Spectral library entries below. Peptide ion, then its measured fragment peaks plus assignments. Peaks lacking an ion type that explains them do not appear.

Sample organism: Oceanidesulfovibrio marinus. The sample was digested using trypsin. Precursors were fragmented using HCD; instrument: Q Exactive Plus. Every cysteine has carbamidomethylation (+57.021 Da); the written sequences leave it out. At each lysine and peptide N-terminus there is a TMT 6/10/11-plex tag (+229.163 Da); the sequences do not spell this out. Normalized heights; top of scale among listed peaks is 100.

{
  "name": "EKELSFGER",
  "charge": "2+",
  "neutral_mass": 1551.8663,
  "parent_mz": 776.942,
  "mzs": [112.087, 157.108, 175.119, 230.170, 331.219, 359.212, 508.252, 523.317, 595.286, 596.851, 597.837, 625.363, 689.879, 708.367, 767.936, 768.428, 845.511, 958.602, 1378.761],
  "intensities": [8, 5, 100, 66, 5, 11, 8, 5, 7, 5, 27, 5, 14, 22, 48, 72, 15, 5, 26],
  "ann": ["R-NH3 immonium", "y1-H2O", "y1", "whole tag", "a1", "b1", "y4", "b5 2+", "y5", "b6 2+", "y8 2+", "b7 2+", "b8 2+", "y6", "precursor-H2O 2+", "precursor-NH3 2+", "b3", "b4", "b8"]
}
Estimated probability: 0.99